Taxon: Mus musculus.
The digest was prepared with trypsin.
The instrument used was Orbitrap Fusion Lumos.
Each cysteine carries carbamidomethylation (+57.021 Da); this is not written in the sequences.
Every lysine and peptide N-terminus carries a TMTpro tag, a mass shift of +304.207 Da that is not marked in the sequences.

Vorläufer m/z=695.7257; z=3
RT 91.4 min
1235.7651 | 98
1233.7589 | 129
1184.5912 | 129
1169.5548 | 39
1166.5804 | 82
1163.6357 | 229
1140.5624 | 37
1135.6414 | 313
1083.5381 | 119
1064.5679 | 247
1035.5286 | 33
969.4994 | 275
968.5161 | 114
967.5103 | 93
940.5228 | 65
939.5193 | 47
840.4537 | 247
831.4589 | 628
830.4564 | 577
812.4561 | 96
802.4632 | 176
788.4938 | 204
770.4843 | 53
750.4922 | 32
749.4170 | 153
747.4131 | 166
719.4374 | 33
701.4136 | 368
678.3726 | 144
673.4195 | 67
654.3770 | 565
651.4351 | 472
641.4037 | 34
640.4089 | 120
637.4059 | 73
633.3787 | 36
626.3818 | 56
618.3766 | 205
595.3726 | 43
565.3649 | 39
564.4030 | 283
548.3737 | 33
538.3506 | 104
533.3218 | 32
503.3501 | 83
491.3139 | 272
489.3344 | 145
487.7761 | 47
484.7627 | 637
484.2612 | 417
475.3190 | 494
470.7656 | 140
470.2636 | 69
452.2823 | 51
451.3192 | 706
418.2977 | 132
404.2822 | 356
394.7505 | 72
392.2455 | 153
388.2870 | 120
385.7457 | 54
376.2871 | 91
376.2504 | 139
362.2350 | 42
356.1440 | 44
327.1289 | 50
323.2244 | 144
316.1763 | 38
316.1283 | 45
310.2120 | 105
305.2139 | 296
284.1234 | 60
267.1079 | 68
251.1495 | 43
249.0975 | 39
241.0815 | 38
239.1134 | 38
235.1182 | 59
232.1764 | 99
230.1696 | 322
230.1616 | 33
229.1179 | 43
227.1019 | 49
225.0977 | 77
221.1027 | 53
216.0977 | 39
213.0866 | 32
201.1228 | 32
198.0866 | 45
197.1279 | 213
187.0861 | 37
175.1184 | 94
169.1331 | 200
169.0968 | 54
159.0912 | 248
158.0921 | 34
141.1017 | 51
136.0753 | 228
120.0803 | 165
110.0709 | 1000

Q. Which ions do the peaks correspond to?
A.
451.3192 y1 +K
564.4030 y2 +L
651.4351 y3 +S
788.4938 y4 +H
394.7505 y4 2+
392.2455 b1 +S
491.3139 b2 +V
654.3770 b3 +Y
840.4537 b4 +W
969.4994 b5 +E
1083.5381 b6 +N
1184.5912 b7 +T
770.4843 y4-H2O
385.7457 y4-H2O 2+
1166.5804 b7-H2O
626.3818 a3
812.4561 a4
110.0709 imm(H)
136.0753 imm(Y)
159.0912 imm(W)
305.2139 cleaved tag

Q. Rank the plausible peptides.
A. {"SVYWENTLHSLK": "99%"}
Probable second peptide in the scan: LAEMPADSGYPAYLGAR, charge 3, m/z 696.02; its peaks: y1 175.1184, b2 489.3344, b3 618.3766, y7 747.4131, b4 749.4170, y11 1169.5548